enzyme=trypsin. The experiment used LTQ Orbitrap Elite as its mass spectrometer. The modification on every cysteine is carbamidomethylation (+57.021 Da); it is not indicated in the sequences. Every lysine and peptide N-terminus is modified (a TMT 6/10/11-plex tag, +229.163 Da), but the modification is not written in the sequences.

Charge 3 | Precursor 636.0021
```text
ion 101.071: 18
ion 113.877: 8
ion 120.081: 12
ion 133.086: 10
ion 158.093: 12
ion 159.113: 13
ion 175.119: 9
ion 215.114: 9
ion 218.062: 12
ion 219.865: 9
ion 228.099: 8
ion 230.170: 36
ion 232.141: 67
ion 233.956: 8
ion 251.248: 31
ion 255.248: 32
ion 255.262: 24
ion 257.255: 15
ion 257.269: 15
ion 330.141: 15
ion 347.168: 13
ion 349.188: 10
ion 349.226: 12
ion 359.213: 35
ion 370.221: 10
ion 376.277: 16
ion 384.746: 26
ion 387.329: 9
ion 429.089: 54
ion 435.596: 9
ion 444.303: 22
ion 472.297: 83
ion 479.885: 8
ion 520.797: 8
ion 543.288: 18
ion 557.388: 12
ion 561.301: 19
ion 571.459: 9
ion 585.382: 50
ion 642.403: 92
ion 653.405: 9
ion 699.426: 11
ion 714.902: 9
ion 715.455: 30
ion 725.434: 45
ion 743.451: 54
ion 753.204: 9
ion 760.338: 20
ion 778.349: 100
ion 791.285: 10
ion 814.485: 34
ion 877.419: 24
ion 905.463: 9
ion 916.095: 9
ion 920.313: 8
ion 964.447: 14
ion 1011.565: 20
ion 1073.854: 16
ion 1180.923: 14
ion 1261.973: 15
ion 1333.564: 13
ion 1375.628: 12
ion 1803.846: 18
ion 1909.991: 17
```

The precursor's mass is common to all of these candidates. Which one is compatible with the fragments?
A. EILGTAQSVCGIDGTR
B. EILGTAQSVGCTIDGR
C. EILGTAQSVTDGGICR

Result: B, EILGTAQSVGCTIDGR. b and y ions matched: 11 for A, 13 for B and 10 for C.

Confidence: firm
Identified fragments: immonium Q (101.071) | y1-NH3 (158.093) | y1 (175.119) | y2-NH3 (215.114) | whole tag (230.170) | y2 (232.141) | y3-NH3 (330.141) | y3 (347.168) | b1 (359.213) | a2 (444.303) | b2 (472.297) | y5-H2O (543.288) | a3 (557.388) | y5 (561.301) | b3 (585.382) | b4 (642.403) | a5 (715.455) | b5-H2O (725.434) | b5 (743.451) | y7-H2O (760.338) | y7 (778.349) | b6 (814.485) | y8 (877.419) | y9 (964.447) | b8-H2O (1011.565)